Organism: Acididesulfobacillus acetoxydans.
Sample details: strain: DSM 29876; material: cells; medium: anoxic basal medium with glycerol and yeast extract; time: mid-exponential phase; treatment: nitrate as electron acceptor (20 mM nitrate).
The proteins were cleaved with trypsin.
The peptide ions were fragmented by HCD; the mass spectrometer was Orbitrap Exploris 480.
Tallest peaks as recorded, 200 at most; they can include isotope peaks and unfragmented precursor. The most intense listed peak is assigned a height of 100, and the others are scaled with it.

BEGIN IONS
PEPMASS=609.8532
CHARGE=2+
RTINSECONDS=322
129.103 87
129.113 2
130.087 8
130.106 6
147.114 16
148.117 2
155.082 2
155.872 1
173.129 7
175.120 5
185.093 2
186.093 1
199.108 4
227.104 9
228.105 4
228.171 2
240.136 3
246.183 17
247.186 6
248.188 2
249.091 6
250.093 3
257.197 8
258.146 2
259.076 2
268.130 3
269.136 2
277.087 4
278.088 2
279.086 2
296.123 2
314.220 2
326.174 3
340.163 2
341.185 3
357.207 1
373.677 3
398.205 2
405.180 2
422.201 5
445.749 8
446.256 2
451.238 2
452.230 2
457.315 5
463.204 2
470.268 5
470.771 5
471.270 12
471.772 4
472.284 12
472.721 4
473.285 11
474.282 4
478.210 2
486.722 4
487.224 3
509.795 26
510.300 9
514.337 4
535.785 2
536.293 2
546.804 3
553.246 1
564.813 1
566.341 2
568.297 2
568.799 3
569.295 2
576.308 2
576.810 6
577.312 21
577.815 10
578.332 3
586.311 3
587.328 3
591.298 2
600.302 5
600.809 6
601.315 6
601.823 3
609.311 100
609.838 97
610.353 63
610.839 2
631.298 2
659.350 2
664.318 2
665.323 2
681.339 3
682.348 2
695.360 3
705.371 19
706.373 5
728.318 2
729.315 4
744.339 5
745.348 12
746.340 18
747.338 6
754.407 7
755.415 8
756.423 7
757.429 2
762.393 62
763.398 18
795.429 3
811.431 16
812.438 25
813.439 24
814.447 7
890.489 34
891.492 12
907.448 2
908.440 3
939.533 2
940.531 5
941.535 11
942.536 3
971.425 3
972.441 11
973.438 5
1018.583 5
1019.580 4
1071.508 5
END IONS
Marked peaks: 175.12 (y1+), 705.37 (y6+), 762.39 (y7+), 890.49 (y8+), 445.75 (y8++), 1018.58 (y9+), 509.80 (y9++), 566.34 (y10++), 457.32 (b4+), 514.34 (b5+), 173.13 (a2+), 314.22 (KKG internal), 129.11 (imm(R)), 510.30 (y9++ M+1), 706.37 (y6+ M+1), 763.40 (y7+ M+1), 891.49 (y8+ M+1), 1019.58 (y9+ M+1)
Plausible peptides:
  SLKKGPYAQAR (prob. 0.99)
Formula: C54H91N17O15; Calculated mass: 1217.6881 Da; Precursor error: +3.1 ppm; Matched intensity: 21%; Backbone bonds with an ion: 6 of 10; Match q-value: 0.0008; Protein match: Small ribosomal subunit protein uS19 (rpsS, A0A8S0Y1Z7); Location: 4-14; Residues whose order the peaks leave open: P6-A10
Another precursor seems to contribute: M[Oxidation]EKGPANPEVK (2+), giving 147.11 (y1+), 246.18 (y2+), 277.09 (b2+), 405.18 (b3+), 744.34 (b7+), 811.43 (y8+), 939.53 (y9+)